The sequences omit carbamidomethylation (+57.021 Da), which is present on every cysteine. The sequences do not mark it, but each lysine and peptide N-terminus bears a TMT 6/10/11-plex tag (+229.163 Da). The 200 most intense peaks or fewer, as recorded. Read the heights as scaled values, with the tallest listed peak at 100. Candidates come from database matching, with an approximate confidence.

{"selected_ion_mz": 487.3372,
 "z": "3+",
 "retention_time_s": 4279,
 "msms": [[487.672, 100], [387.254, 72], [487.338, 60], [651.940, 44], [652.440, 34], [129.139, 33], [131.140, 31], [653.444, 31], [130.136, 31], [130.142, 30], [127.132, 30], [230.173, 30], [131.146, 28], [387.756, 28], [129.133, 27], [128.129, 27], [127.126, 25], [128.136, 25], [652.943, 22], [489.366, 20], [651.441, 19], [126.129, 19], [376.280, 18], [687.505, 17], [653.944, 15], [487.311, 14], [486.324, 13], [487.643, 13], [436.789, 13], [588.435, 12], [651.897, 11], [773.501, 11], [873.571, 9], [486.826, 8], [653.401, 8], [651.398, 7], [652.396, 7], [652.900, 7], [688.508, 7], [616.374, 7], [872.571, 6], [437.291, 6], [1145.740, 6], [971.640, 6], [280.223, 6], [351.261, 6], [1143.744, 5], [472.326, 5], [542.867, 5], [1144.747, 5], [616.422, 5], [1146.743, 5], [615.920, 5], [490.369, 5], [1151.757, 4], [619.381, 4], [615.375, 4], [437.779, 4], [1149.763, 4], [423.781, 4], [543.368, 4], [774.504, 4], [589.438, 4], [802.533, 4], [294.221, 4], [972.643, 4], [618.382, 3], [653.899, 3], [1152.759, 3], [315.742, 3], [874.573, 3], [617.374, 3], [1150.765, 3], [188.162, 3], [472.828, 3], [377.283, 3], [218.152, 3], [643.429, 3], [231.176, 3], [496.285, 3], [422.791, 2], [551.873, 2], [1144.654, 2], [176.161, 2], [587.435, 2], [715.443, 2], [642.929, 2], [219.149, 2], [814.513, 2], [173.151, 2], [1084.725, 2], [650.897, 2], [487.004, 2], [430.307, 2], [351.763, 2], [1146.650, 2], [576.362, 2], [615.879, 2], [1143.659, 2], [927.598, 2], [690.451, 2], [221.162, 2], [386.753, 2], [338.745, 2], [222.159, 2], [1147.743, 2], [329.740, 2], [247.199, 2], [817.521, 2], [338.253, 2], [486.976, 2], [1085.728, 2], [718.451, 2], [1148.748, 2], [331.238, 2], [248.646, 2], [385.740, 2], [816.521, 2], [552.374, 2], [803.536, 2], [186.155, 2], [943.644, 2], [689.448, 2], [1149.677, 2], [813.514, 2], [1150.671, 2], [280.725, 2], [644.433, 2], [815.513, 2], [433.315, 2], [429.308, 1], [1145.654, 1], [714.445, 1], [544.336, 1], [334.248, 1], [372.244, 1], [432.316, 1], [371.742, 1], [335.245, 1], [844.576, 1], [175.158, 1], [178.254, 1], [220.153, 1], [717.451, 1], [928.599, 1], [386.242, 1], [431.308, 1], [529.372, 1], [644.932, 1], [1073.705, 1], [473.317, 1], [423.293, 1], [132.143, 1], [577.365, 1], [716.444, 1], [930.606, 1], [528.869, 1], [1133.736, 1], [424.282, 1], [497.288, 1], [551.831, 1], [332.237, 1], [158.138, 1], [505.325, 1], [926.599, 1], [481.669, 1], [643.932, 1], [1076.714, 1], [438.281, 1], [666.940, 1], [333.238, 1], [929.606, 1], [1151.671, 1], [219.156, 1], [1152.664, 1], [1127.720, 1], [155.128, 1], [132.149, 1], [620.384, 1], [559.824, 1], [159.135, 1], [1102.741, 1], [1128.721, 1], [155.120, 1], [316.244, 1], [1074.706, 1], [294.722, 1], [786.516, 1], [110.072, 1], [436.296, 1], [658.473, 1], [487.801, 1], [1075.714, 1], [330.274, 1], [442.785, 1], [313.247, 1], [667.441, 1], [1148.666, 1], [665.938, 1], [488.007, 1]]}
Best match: KADVVLK - confident
PTMs: only the fixed ones; Calculated mass: 1458.9742 Da; Error: +10.6 ppm; Backbone bonds with an ion: 6 of 6; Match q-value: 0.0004; Protein match: Putative cell wall binding repeat 2-containing protein (Dhaf_4483, B8FWI6); Protein's organism: Desulfitobacterium hafniense; Cleavage: one end was not made by the enzyme; Residues whose order the peaks leave open: none
Marked peaks: 487.672 precursor^3 iso1, 387.254 b3^2, 487.338 precursor^3, 129.139 tag reporter, 131.140 tag reporter, 130.136 tag reporter, 130.142 tag reporter, 127.132 tag reporter, 230.173 intact tag, 131.146 tag reporter, 387.756 b3^2 iso1, 129.133 tag reporter, 128.129 tag reporter, 127.126 tag reporter, 128.136 tag reporter, 489.366 y2, 126.129 tag reporter, 376.280 y1, 687.505 y4, 436.789 b4^2, 588.435 y3, 773.501 b3, 873.571 y6, 688.508 y4 iso1, 872.571 b4, 437.291 b4^2 iso1, 971.640 b5, 542.867 b6^2, 490.369 y2 iso1, 543.368 b6^2 iso1, 774.504 b3 iso1, 589.438 y3 iso1, 802.533 y5, 294.221 b1^2, 972.643 b5 iso1, 874.573 y6 iso1, 377.283 y1 iso1, 231.176 intact tag iso1, 587.435 b1, 1084.725 b6, 329.740 b2^2, 1085.728 b6 iso1, 803.536 y5 iso1, 943.644 a5, 844.576 a4, 132.143 tag reporter iso1, 132.149 tag reporter iso1, 294.722 b1^2 iso1, 658.473 b2, 488.007 precursor^3 iso2

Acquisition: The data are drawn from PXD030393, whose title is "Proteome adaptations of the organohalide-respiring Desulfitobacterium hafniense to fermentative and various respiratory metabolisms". The biological source of the sample is Desulfitobacterium hafniense DCB-2. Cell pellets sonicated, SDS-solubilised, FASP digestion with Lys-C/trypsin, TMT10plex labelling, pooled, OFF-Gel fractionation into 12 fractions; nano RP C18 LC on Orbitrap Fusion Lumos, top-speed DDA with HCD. The sample: strain: DCB-2; material: cells; extract: OFF-Gel peptide fraction; fraction: 11. Protease: trypsin. Instrument: Orbitrap Fusion Lumos, HCD.